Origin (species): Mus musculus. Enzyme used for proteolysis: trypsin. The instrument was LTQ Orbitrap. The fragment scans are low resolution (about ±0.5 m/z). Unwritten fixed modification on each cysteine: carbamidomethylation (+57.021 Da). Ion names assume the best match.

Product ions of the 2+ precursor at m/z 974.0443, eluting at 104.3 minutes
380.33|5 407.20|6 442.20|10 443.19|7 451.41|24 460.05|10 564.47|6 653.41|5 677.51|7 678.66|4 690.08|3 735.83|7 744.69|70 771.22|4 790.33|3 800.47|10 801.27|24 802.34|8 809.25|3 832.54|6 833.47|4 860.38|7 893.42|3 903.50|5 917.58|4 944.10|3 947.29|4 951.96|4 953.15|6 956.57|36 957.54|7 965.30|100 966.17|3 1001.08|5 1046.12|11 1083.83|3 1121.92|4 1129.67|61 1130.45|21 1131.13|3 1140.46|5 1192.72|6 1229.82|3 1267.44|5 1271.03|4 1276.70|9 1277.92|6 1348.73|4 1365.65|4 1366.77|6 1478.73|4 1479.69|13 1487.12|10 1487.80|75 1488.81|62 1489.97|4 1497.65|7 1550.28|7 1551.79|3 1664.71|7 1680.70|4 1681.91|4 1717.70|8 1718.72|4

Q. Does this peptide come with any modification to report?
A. Yes, a heavy SILAC label on K17.

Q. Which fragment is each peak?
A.
- 380.33: y3
- 451.41: y4
- 564.47: y5
- 677.51: y6
- 903.50: y8
- 1129.67: y10
- 1276.70: y11
- 1487.80: y13
- 744.69: y13++
- 1717.70: y15
- 460.05: b4
- 1680.70: b15
- 442.20: b4-H2O
- 801.27: b7-NH3
- 1140.46: b10-NH3
- 1365.65: b12-H2O
- 1478.73: b13-H2O
- 1479.69: b13-NH3
- 965.30: p-H2O++
- 678.66: y6 13C
- 802.34: b7-NH3 13C
- 1488.81: y13 13C
- 1718.72: y15 13C

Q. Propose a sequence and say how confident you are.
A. QTTEPNFPEILLIAINK(+6.02)
Certainty: confident
Not ruled out: none found

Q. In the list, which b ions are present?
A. b4 and b15.

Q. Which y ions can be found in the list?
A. y3, y4, y5, y6, y8, y10, y11, y13 and y15.